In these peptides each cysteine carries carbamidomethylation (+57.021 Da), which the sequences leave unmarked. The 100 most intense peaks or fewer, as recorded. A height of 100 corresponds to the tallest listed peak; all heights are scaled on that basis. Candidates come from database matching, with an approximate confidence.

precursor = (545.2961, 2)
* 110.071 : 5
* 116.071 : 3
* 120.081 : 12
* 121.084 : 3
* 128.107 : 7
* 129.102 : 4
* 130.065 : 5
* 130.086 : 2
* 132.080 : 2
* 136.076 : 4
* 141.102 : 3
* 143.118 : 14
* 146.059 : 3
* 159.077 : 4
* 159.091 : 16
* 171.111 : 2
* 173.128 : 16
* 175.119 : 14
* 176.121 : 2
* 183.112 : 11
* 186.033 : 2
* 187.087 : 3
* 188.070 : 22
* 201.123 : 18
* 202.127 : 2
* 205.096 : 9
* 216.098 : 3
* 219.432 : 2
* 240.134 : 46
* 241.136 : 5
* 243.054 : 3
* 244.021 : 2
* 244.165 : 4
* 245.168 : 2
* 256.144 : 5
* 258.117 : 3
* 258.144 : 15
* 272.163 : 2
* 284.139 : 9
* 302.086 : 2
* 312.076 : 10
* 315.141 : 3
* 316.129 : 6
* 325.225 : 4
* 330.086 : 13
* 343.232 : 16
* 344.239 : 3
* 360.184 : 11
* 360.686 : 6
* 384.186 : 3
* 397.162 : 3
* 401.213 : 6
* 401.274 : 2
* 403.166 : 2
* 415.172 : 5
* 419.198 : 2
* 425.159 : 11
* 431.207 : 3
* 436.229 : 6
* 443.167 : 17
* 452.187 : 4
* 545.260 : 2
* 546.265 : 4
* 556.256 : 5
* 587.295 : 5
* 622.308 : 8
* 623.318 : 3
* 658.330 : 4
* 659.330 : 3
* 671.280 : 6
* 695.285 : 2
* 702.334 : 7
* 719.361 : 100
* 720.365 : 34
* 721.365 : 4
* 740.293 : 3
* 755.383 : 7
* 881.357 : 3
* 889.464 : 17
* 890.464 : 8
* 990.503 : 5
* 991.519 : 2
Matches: {"VTGIPWFNR": "confident, 99%"}
Calculated monoisotopic mass: 1088.5767 Da; Explained intensity: 60%; Cleavages seen: 6 of 8; Measured neutral mass: 1088.578 Da
What each peak is: 175.12 = y1 | 436.23 = y3 | 622.31 = y4 | 719.36 = y5 | 360.18 = y5^2 | 889.46 = y7 | 201.12 = b2 | 258.14 = b3 | 702.33 = y5-NH3 | 183.11 = b2-H2O | 240.13 = b3-H2O | 173.13 = a2 | 143.12 = GI-CO internal | 159.08 = TG internal | 171.11 = GI internal | 256.14 = PW-CO internal | 284.14 = PW internal | 431.21 = PWF internal | 120.08 = Imm-F | 159.09 = Imm-W | 121.08 = Imm-F+i | 176.12 = y1+i | 202.13 = b2+i | 241.14 = b3-H2O+i | 360.69 = y5^2+i | 720.37 = y5+i | 721.37 = y5+2i | 890.46 = y7+i

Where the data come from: Cleaved with trypsin. MS instrument: Q Exactive | fragmentation: HCD.